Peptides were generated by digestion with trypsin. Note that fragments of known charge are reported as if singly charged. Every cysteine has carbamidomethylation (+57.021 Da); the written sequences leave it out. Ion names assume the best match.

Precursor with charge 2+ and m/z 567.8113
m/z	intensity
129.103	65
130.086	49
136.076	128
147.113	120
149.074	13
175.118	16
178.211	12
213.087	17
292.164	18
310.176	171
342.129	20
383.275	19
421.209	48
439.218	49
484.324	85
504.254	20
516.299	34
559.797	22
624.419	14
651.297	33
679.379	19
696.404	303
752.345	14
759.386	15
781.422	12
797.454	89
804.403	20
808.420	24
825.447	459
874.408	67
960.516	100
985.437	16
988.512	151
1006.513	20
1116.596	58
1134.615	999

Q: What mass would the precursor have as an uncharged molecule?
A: Subtract 1.00728 from the m/z and multiply the result by 2: 1133.608 Da.

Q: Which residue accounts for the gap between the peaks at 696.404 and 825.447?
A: That is a gap of 129.043, so it matches glutamate (E) (residue mass 129.043).

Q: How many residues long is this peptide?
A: Its length is 9 residues.

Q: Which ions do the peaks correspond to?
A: y1+ +K (147.113), y2+ +Y (310.176), y3+ +E (439.218), y5+ +PD (651.297), y6+ +T (752.345), b3+ +RLL (383.275), b4+ +T (484.324), b6+ +PD (696.404), b7+ +E (825.447), b8+ +Y (988.512), y1-H2O+ (129.103), y1-NH3+ (130.086), y2-H2O+ (292.164), y3-H2O+ (421.209), b6-NH3+ (679.379), b7-NH3+ (808.420), a7+ (797.454), a8+ (960.516), parent+ (1134.615), internal PD (213.087), internal PDE (342.129), Imm-Y (136.076)

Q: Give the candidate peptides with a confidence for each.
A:
1) RLLTPDEYK	0.99

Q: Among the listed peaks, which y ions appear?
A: y1, y2, y3, y5 and y6.

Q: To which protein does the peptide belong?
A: DNA-directed RNA polymerase subunit (LOC113498815, A0A7E5W2L6, Trichoplusia ni), residues 498 to 506.

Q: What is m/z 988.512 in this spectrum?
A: Ion b8+ is the peak at m/z 988.512: the first 8 residues (RLLTPDEY), charge 1+.